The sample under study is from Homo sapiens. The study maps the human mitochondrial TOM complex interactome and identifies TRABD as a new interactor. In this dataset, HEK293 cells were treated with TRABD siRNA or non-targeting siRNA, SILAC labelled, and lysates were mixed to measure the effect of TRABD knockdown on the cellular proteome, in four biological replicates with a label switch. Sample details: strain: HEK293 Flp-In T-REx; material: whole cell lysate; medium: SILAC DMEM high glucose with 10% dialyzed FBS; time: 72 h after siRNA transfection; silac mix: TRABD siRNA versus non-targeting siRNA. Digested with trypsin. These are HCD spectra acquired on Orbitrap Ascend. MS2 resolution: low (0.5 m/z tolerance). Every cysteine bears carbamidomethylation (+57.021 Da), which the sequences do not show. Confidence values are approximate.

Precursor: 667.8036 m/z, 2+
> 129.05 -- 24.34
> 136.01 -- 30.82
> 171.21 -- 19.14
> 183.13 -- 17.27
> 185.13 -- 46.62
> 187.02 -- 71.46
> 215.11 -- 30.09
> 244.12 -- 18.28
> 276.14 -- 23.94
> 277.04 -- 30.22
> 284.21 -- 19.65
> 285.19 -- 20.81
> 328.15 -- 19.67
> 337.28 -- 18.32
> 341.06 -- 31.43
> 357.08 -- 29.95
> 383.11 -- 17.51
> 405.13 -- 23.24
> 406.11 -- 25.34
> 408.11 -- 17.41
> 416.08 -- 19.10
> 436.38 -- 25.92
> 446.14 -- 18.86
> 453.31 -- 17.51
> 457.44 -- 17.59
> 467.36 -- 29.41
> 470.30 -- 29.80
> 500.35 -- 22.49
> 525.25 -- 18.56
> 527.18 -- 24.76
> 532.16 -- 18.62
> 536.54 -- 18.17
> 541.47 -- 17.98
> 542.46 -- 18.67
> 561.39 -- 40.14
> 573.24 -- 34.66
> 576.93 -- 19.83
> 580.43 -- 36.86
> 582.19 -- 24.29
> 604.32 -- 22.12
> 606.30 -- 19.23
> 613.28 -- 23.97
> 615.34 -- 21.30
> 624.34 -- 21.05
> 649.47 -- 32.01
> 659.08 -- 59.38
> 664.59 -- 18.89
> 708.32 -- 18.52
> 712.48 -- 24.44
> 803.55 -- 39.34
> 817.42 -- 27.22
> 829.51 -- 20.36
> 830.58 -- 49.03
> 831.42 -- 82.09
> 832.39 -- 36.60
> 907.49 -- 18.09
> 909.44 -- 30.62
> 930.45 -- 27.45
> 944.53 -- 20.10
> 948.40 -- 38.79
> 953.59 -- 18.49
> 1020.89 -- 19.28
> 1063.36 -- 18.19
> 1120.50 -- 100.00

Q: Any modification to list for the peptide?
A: Affirmative: a heavy SILAC label on R11.

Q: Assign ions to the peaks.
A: y1 +R[Label:13C(6)15N(4)] = 185.13, y6 = 817.42, y7 +M = 948.40, y8 +D = 1063.36, y9 +G = 1120.50, b2 +TI = 215.11, b8 = 907.49, y4-NH3 = 525.25, y7-H2O = 930.45, a2 = 187.02, a3 = 244.12, p-H2O²⁺ = 659.08

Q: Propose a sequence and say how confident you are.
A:
- TIGDMFQNQDR[Label:13C(6)15N(4)]	99%